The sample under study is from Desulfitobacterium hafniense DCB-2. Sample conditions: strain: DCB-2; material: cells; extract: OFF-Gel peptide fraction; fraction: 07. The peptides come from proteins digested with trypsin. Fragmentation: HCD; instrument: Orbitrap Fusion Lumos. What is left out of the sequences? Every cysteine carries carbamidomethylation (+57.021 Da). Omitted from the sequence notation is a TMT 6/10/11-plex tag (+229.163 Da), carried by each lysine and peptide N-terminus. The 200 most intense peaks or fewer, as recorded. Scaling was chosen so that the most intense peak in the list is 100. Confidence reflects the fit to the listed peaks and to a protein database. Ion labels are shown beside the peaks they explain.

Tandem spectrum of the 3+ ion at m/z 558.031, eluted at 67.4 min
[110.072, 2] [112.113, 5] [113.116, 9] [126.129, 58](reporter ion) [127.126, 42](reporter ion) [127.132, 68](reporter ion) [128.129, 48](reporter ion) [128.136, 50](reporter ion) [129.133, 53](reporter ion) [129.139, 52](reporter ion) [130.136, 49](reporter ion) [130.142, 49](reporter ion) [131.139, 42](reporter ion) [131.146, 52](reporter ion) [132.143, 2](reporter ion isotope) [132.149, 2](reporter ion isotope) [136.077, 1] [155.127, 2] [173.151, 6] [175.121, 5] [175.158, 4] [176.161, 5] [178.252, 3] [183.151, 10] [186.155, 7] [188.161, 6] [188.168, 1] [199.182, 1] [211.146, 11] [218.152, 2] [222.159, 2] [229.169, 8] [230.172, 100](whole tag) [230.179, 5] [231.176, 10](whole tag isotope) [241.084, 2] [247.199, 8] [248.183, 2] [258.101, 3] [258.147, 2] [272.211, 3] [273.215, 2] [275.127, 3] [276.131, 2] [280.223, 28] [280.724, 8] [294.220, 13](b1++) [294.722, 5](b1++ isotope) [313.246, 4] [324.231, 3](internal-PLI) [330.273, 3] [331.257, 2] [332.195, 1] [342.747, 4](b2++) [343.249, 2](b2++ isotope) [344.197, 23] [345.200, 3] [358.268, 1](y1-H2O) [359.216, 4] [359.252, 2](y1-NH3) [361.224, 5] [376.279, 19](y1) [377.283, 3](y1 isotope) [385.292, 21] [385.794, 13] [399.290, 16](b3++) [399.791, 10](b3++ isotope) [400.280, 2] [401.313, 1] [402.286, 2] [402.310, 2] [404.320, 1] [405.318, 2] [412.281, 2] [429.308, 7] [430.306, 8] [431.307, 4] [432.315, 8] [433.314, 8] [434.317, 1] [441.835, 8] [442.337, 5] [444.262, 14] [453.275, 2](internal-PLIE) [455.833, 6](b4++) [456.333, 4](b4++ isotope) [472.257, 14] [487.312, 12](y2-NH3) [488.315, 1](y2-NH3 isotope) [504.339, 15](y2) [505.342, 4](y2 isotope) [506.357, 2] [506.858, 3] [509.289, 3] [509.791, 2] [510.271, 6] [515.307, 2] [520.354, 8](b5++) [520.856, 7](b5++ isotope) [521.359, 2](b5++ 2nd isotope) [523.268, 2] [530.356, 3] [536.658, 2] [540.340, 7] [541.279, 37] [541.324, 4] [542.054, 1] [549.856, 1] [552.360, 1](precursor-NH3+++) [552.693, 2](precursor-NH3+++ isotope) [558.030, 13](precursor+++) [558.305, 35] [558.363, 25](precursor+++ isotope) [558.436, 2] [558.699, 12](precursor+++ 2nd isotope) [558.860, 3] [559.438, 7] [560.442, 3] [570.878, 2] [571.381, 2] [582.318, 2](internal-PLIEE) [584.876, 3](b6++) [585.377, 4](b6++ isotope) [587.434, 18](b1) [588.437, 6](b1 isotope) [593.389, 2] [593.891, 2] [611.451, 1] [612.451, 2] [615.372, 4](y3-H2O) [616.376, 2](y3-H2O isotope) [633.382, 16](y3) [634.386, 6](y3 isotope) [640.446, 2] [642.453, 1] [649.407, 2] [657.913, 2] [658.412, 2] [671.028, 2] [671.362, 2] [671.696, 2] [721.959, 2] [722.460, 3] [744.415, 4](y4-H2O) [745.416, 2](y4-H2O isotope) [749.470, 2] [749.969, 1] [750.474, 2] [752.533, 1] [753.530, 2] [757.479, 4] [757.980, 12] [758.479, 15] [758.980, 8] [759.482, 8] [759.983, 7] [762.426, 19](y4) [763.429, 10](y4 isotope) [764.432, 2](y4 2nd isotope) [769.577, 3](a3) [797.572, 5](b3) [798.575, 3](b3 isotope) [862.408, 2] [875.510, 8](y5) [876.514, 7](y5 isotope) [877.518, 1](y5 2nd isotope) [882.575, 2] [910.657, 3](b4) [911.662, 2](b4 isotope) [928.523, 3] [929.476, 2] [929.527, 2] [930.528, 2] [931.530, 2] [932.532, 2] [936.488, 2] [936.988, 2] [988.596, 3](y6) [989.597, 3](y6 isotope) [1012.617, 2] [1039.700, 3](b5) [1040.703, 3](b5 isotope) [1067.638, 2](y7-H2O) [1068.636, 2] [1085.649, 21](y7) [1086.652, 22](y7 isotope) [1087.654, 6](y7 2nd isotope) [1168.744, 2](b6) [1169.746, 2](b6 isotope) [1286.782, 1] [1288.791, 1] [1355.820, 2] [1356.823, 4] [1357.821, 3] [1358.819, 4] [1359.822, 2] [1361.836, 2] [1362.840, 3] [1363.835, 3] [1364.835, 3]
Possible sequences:
  KPLIEEQK, 0.99
Elemental formula: C68[13C]12H137N14[15N]3O20
Intensity explained: 64%
Cleavages seen: 7 of 7
Protein's organism: Desulfitobacterium hafniense
Neutral mass: 1671.071 Da
Residues the ladder does not order: none